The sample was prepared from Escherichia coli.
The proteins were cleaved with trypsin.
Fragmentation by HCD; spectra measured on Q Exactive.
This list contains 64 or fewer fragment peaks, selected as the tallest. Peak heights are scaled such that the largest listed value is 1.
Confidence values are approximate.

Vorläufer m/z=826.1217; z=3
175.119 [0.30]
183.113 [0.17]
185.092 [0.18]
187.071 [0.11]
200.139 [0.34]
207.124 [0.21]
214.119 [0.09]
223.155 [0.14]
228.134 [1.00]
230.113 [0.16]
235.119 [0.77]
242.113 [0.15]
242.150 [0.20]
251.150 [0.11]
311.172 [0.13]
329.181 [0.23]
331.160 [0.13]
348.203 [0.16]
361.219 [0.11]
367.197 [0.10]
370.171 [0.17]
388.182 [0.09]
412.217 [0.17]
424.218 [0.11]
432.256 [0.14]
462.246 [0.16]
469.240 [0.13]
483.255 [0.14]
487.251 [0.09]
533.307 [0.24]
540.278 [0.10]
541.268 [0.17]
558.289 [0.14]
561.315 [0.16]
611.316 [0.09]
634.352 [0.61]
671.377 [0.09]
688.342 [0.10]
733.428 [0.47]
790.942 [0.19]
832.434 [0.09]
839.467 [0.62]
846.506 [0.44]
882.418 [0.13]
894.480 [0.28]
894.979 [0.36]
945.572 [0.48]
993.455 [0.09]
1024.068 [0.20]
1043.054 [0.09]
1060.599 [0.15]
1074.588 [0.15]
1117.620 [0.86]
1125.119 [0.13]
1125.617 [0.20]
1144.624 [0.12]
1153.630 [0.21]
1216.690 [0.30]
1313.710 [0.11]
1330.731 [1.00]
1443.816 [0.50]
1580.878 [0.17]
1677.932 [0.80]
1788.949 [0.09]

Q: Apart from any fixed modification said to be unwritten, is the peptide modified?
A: Yes, it carries carbamidomethylation on the N-terminus.

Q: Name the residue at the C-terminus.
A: R, arginine.

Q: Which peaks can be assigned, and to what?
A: 175.119 [y1]; 200.139 [a2]; 207.124 [internal PH-CO]; 214.119 [internal NV]; 223.155 [internal HI-CO]; 228.134 [b2]; 230.113 [internal TGA]; 235.119 [internal PH]; 242.150 [internal IQ]; 251.150 [internal HI]; 311.172 [b3-H2O]; 329.181 [b3]; 331.160 [internal TTGA]; 348.203 [internal PHI]; 361.219 [y3]; 412.217 [b4-H2O]; 432.256 [y4]; 462.246 [internal PHIN]; 469.240 [b5-H2O]; 487.251 [b5]; 533.307 [y5]; 540.278 [b6-H2O]; 558.289 [b6]; 561.315 [internal PHINV]; 634.352 [y6]; 671.377 [b7]; 733.428 [y7]; 790.942 [y15²⁺]; 839.467 [y16²⁺]; 846.506 [y8]; 894.979 [y17-NH3²⁺]; 945.572 [y9]; 1024.068 [y20²⁺]; 1060.599 [y10]; 1074.588 [y21²⁺]; 1117.620 [y11]; 1125.119 [y22²⁺]; 1125.617 [y22²⁺ iso1]; 1144.624 [y23-H2O²⁺]; 1153.630 [y23²⁺]; 1216.690 [y12]; 1313.710 [y13-NH3]; 1330.731 [y13]; 1443.816 [y14]; 1580.878 [y15]; 1677.932 [y16]; 1788.949 [y17-NH3]

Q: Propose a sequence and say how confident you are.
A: (cam)-IGTTGAIQPHINVGDVLVTTASVR (confidence 0.85)

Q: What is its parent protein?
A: Uridine phosphorylase (udp, P12758), residues 92 to 115.

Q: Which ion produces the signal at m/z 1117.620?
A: Peak at m/z 1117.620, assigned y11: the last 11 residues (GDVLVTTASVR), charge 1+.